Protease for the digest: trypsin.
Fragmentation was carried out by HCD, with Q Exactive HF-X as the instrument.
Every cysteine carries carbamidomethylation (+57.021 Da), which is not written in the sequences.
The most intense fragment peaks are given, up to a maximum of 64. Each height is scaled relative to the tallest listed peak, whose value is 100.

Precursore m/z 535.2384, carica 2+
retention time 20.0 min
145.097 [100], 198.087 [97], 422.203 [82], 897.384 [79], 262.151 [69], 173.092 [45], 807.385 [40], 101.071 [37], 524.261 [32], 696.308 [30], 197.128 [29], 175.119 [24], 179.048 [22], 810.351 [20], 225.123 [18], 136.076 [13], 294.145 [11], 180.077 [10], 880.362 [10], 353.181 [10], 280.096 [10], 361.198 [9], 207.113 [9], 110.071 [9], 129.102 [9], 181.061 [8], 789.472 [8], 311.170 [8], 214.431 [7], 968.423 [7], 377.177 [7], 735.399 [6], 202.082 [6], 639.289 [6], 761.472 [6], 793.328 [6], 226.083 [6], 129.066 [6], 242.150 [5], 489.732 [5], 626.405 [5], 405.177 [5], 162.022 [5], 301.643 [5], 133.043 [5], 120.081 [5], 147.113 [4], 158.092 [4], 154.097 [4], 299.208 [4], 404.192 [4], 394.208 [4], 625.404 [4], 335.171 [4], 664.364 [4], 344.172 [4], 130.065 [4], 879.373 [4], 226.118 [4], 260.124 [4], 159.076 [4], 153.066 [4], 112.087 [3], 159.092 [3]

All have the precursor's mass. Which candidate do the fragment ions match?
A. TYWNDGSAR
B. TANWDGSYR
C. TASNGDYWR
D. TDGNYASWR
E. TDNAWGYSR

Answer: C
Number of matched b and y ions: 2 for A, 4 for B, 10 for C, 3 for D and 3 for E.

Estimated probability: 99%
Marked peaks:
y1	175.119
y2	361.198
y3	524.261
y4	639.289
y5	696.308
y6	810.351
y7	897.384
y8	968.423
b2	173.092
b3	260.124
y1-NH3	158.092
y2-NH3	344.172
y6-NH3	793.328
y7-H2O	879.373
y7-NH3	880.362
a2	145.097
immonium R-NH3	112.087
immonium Y	136.076
immonium W	159.092